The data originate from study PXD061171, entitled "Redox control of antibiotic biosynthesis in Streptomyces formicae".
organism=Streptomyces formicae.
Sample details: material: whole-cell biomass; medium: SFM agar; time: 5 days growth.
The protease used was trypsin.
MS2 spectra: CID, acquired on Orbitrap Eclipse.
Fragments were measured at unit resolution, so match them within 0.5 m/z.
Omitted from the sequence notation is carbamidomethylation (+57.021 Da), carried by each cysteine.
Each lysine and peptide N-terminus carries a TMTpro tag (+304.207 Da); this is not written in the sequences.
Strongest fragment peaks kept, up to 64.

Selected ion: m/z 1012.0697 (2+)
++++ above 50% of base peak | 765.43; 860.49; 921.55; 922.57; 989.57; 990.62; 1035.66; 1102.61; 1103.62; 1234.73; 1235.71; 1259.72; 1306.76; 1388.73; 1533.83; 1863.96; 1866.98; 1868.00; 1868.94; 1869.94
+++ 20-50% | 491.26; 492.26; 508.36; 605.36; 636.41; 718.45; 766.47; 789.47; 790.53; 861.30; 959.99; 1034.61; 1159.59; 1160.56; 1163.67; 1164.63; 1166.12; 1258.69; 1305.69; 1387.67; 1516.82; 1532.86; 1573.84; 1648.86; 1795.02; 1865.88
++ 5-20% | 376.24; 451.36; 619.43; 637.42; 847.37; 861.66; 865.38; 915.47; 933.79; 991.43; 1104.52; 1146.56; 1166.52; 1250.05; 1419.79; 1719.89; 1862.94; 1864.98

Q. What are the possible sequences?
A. ADNLAAELGVEQGK (confidence 99%)

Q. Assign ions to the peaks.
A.
| m/z | ion |
|---|---|
| 451.36 | y1 |
| 508.36 | y2 |
| 636.41 | y3 |
| 765.43 | y4 |
| 921.55 | y6 |
| 1034.61 | y7 |
| 1163.67 | y8 |
| 1234.73 | y9 |
| 1305.69 | y10 |
| 1532.86 | y12 |
| 376.24 | b1 |
| 491.26 | b2 |
| 605.36 | b3 |
| 718.45 | b4 |
| 789.47 | b5 |
| 860.49 | b6 |
| 989.57 | b7 |
| 1102.61 | b8 |
| 1159.59 | b9 |
| 1258.69 | b10 |
| 1387.67 | b11 |
| 619.43 | y3-NH3 |
| 1146.56 | y8-NH3 |
| 492.26 | b2+i |
| 637.42 | y3+i |
| 766.47 | y4+i |
| 861.30 | b6+i |

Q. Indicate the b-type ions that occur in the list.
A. b1, b2, b3, b4, b5, b6, b7, b8, b9, b10 and b11.

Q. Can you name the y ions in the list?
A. y1, y2, y3, y4, y6, y7, y8, y9, y10 and y12.